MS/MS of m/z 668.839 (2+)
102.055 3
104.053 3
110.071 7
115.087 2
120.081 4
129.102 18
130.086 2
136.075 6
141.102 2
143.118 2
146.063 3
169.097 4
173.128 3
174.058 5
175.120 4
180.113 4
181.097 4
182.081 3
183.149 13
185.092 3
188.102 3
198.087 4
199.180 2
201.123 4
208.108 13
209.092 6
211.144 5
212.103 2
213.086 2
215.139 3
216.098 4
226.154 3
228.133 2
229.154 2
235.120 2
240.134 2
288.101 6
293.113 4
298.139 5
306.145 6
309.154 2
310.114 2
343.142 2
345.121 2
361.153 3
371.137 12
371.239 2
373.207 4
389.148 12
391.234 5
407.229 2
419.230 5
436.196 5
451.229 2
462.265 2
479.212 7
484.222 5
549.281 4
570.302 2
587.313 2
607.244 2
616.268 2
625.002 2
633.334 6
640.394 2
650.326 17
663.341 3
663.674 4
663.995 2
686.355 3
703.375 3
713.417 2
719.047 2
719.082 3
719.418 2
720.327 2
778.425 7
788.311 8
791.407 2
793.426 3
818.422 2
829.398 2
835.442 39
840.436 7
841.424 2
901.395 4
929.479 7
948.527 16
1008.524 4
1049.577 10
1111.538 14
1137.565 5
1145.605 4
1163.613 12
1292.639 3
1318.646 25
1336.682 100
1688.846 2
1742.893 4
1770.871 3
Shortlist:
* (+42.01)-MNTLGKTITC(+57.02)R (0.99)
Chemical formula: C54H97N17O18S2 | Calculated monoisotopic mass: 1335.6639 Da | Matched intensity: 29% | Cleavages seen: 9 of 10 | Species: Mus musculus | Precursor neutral mass: 1335.663 Da | Stretches of unproven order: T9-C10
Fragment ions:
  175.120 y1+
  436.196 y3+
  549.281 y4+
  650.326 y5+
  778.425 y6+
  835.442 y7+
  948.527 y8+
  1049.577 y9+
  1163.613 y10+
  174.058 b1+
  288.101 b2+
  389.148 b3+
  818.422 y7-NH3+
  1145.605 y10-H2O+
  371.137 b3-H2O+
  484.222 b4-H2O+
  146.063 a1+
  361.153 a3+
  104.053 immonium M

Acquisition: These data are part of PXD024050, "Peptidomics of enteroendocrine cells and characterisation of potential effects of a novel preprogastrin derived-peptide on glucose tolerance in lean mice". In terms of species, the sample is from Mus musculus. There was no protease digestion in this experiment. Data were collected on Q Exactive.